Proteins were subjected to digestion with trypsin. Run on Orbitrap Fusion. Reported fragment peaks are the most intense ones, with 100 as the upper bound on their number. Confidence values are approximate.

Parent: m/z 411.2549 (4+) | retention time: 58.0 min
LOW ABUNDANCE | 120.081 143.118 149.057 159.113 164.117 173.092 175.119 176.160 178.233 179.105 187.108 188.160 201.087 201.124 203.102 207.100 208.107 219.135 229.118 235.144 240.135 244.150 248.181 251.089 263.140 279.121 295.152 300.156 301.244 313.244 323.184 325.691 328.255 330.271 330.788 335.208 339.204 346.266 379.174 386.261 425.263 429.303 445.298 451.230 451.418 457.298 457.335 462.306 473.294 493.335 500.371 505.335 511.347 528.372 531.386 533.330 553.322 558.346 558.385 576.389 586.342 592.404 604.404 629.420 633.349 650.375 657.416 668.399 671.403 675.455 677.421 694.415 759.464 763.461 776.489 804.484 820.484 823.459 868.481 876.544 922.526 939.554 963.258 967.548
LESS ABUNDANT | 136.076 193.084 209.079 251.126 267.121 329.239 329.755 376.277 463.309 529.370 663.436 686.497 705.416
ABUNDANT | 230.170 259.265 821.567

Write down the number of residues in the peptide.
The peptide is 10 residues long.

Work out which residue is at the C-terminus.
K = lysine.

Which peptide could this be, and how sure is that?
FK(tmt)AEVYVLSK(tmt) (confidence 0.99)

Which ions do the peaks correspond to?
230.170 is whole tag, 463.309 is y2, 136.076 is imm(Y), 705.416 is b4, 376.277 is y1, 120.081 is imm(F), 804.484 is b5, 505.335 is b2, 576.389 is y3, 967.548 is b6, 776.489 is a5, 677.421 is a4, 558.385 is y3-H2O, 939.554 is a6, 445.298 is y2-H2O

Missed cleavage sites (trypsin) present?
Count: 1. Location: after K2.

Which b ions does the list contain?
b2, b4, b5 and b6.

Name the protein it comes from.
Elongation factor Tu (tuf, P33166), residues 307 to 316.